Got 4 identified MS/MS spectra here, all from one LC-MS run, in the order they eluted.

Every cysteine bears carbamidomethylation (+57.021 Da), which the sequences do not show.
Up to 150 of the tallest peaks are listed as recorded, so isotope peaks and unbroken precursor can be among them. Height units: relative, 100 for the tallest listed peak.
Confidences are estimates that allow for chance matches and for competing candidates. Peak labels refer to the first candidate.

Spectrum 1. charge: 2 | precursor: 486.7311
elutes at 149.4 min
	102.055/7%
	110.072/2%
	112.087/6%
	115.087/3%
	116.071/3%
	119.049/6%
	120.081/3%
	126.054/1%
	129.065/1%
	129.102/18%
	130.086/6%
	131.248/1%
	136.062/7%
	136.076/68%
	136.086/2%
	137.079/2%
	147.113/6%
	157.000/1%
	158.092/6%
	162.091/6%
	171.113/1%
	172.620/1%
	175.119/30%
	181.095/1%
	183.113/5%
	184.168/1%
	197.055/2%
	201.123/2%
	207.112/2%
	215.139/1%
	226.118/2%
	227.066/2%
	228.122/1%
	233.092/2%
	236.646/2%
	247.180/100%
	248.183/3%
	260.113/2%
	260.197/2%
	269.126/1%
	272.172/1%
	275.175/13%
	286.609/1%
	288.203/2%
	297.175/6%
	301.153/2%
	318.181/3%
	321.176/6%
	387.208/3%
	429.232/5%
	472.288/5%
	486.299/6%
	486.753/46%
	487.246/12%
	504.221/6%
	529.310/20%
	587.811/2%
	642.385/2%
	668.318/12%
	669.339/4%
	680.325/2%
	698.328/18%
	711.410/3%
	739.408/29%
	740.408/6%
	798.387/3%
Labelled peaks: 175.119 [y1 +R], 288.203 [y2 +L], 472.288 [y4 +PS], 236.646 [y4++], 529.310 [y5 +G], 158.092 [y1-NH3], 711.410 [y7-H3PO4], 233.092 [b2-H3PO4], 112.087 [imm. R-NH3], 136.076 [imm. Y], 137.079 [imm. Y M+1]
Peptide: YS[Phospho]LGPSLR, 99%

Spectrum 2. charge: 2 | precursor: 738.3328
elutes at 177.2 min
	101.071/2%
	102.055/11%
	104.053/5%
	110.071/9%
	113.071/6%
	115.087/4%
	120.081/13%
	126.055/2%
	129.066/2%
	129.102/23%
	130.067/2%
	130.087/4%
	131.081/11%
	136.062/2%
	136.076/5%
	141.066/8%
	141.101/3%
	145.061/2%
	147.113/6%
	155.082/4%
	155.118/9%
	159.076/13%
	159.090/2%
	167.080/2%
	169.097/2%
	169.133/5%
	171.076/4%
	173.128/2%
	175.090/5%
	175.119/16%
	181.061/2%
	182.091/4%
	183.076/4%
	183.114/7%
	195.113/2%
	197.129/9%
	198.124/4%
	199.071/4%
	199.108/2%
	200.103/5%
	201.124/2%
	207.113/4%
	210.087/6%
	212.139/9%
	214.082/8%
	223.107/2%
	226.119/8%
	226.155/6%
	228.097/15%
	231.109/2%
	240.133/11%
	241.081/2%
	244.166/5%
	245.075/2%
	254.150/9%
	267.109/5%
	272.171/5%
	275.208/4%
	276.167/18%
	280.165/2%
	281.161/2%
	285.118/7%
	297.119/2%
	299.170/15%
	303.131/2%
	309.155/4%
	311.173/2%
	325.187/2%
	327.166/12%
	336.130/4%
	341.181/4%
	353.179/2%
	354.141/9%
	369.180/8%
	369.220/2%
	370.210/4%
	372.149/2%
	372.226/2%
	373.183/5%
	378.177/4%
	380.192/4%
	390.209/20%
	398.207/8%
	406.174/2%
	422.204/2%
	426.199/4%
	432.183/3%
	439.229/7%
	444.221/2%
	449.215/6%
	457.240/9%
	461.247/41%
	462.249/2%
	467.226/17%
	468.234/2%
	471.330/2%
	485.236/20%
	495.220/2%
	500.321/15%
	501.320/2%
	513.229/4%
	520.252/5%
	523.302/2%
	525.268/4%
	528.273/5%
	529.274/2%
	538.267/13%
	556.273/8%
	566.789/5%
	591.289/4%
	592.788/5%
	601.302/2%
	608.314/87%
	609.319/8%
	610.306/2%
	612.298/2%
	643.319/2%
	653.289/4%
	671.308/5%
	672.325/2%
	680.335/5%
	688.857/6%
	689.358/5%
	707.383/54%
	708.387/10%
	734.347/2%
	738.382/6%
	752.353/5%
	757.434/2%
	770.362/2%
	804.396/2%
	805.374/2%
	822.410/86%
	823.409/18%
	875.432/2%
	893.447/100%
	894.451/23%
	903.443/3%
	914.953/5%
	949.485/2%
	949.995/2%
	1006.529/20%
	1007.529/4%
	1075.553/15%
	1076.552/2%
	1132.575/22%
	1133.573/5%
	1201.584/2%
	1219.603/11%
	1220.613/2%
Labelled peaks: 175.119 [y1 +R], 276.167 [y2 +T], 390.209 [y3 +N], 461.247 [y4 +A], 608.314 [y5 +F], 707.383 [y6 +V], 822.410 [y7 +D], 893.447 [y8 +A], 1006.529 [y9 +L], 159.076 [b2 +GT], 303.131 [b4 +SG], 373.183 [y3-NH3], 444.221 [y4-NH3], 591.289 [y5-NH3], 804.396 [y7-H2O], 875.432 [y8-H2O], 1075.553 [y10-H3PO4], 1132.575 [y11-H3PO4], 566.789 [y11-H3PO4++], 1219.603 [y12-H3PO4], 610.306 [y12-H3PO4++], 141.066 [b2-H2O], 228.097 [b3-H2O], 285.118 [b4-H2O], 372.149 [b5-H3PO4], 485.236 [b6-H3PO4], 556.273 [b7-H3PO4], 770.362 [b9-H3PO4], 131.081 [a2], 145.061 [internal SG], 120.081 [imm. F], 462.249 [y4 M+1], 609.319 [y5 M+1], 708.387 [y6 M+1], 823.409 [y7 M+1], 894.451 [y8 M+1], 1007.529 [y9 M+1], 1076.552 [y10-H3PO4 M+1], 1133.573 [y11-H3PO4 M+1], 1220.613 [y12-H3PO4 M+1]
Peptide: GTSGS[Phospho]LADVFANTR, 99%

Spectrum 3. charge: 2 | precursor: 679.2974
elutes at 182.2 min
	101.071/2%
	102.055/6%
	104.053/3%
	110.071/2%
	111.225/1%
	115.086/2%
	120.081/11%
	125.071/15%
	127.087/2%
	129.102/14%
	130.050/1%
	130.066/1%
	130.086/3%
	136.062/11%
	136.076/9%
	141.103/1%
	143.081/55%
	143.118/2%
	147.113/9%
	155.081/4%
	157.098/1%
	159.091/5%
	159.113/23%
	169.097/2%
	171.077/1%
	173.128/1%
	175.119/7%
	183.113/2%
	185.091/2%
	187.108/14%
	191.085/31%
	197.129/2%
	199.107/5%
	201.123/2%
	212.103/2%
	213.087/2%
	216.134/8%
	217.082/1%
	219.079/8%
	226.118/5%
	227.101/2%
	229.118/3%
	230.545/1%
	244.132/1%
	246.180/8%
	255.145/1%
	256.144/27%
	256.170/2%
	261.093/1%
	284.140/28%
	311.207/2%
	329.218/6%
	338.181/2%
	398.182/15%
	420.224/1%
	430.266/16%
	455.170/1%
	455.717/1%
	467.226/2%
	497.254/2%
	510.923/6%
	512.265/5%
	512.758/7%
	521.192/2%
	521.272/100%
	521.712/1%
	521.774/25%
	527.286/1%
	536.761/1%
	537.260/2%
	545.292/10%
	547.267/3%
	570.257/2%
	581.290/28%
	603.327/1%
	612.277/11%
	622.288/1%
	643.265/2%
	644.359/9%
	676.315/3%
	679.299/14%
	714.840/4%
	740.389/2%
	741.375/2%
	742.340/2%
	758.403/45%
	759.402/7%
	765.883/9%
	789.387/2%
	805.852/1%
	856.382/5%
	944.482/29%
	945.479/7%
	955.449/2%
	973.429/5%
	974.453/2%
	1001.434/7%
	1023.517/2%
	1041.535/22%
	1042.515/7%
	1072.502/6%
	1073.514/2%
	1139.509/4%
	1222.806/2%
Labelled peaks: 147.113 [y1 +K], 643.265 [y5], 742.340 [y6 +V], 856.382 [y7 +N], 1139.509 [y9 +PW], 570.257 [y9++], 219.079 [b2 +SM], 129.102 [y1-H2O], 130.086 [y1-NH3], 216.134 [y2-H3PO4], 329.218 [y3-H3PO4], 430.266 [y4-H3PO4], 545.292 [y5-H3PO4], 644.359 [y6-H3PO4], 758.403 [y7-H3PO4], 944.482 [y8-H3PO4], 1041.535 [y9-H3PO4], 521.272 [y9-H3PO4++], 191.085 [a2], 679.299 [prec++], 217.082 [internal DT], 256.144 [internal PW-CO], 284.140 [internal PW], 398.182 [internal PWN], 612.277 [internal PWNVD], 104.053 [imm. M], 159.091 [imm. W], 521.774 [y9-H3PO4++ M+1], 759.402 [y7-H3PO4 M+1], 945.479 [y8-H3PO4 M+1]
Peptide: SMPWNVDTLS[Phospho]K, 95%

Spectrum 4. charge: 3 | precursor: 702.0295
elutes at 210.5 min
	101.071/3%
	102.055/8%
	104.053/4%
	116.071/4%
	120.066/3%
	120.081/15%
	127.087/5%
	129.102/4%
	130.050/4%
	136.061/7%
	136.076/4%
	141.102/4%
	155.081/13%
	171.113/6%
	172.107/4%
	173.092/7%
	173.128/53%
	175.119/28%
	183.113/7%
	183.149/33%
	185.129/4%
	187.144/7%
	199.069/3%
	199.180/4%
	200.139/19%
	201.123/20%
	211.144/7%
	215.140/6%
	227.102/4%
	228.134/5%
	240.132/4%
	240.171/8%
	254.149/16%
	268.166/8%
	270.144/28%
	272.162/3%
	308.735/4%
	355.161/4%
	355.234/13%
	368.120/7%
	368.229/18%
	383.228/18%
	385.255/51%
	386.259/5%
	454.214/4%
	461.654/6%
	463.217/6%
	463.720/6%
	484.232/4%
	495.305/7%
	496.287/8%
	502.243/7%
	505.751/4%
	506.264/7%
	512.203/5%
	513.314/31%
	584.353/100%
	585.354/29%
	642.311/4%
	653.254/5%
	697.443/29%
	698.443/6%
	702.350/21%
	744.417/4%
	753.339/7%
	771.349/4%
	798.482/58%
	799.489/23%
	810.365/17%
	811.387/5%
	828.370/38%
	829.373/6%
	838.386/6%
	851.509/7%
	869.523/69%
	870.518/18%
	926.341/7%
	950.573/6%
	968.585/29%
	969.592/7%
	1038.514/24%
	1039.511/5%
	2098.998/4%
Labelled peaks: 175.119 [y1 +R], 385.255 [y3 +PL], 513.314 [y4 +Q], 584.353 [y5 +A], 697.443 [y6 +L], 798.482 [y7 +T], 869.523 [y8 +A], 968.585 [y9 +V], 201.123 [b2 +SI], 368.120 [b3 +S[Phospho]], 653.254 [b6 +LGD], 926.341 [b9 +SEG], 368.229 [y3-NH3], 495.305 [y4-H2O], 496.287 [y4-NH3], 851.509 [y8-H2O], 950.573 [y9-H2O], 183.113 [b2-H2O], 270.144 [b3-H3PO4], 383.228 [b4-H3PO4], 642.311 [b7-H3PO4], 771.349 [b8-H3PO4], 828.370 [b9-H3PO4], 1038.514 [b11-H3PO4], 173.128 [a2], 127.087 [internal GP-CO], 155.081 [internal GP], 171.113 [internal LG], 173.092 [internal AT], 183.149 [internal PI-CO], 185.129 [internal LA], 187.144 [internal TL-CO], 211.144 [internal PI], 215.140 [internal TL], 254.149 [internal VAT-H2O], 268.166 [internal GPI], 272.162 [internal VAT], 101.071 [imm. Q], 102.055 [imm. E], 386.259 [y3 M+1], 585.354 [y5 M+1], 698.443 [y6 M+1], 799.489 [y7 M+1], 829.373 [b9-H3PO4 M+1], 969.592 [y9 M+1], 1039.511 [b11-H3PO4 M+1]
Peptide: SIS[Phospho]LGDSEGPIVATLAQPLR, 85%; or S[Phospho]ISLGDSEGPIVATLAQPLR, 10%
Too few site-determining ions to place the modification firmly.

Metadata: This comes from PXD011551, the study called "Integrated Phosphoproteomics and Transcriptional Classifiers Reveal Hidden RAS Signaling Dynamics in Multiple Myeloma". The sample comes from Homo sapiens. Sample conditions: health: multiple myeloma; strain: AMO-1; extract: phosphopeptide enrichment (Fe3+-IMAC). Peptides were generated by digestion with trypsin. Instrument: Q Exactive Plus, HCD.